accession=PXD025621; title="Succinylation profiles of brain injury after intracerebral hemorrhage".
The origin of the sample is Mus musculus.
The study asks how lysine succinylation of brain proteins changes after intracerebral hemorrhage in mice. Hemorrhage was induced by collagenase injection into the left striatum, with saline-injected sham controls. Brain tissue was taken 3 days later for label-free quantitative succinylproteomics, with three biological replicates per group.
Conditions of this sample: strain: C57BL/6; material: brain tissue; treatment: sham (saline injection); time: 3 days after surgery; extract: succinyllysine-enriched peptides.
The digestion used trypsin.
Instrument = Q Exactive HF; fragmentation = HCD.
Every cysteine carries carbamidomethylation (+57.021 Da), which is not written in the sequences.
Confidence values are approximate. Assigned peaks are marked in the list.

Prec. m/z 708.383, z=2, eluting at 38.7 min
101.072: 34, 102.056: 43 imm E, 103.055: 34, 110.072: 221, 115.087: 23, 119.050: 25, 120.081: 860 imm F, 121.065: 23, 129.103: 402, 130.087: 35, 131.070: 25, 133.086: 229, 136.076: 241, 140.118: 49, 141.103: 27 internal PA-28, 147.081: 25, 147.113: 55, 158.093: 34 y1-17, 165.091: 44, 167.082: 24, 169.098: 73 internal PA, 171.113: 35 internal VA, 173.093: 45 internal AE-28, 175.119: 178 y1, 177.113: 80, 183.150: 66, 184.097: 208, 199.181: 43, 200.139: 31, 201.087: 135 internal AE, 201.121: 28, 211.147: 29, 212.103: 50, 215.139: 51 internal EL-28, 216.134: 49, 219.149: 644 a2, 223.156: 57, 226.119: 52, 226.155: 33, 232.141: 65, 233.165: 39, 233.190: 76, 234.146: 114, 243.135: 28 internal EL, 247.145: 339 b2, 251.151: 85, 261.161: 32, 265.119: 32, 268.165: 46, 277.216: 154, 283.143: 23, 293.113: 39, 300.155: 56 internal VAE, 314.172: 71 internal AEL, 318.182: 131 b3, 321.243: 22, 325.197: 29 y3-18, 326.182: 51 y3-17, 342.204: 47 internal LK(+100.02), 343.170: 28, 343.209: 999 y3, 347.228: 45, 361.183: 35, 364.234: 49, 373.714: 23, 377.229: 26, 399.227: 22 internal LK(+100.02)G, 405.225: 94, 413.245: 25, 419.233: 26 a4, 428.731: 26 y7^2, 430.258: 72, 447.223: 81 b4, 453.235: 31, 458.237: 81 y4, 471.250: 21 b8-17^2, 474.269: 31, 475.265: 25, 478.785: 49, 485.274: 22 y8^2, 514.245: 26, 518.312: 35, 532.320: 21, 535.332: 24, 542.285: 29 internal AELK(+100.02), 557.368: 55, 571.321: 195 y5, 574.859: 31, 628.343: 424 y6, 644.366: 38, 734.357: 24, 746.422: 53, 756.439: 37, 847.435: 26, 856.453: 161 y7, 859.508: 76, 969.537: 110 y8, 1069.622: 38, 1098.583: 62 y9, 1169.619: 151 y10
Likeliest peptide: FVAELK(+100.02)GLDPAR
Confidence in the match: 0.90
Mods: succinylation on K6
Share of listed intensity explained: 57%
Bonds covered: 9 of 11
Peptide ends: one end was not made by the enzyme
Residues whose order the peaks leave open: F1-V2, P10-A11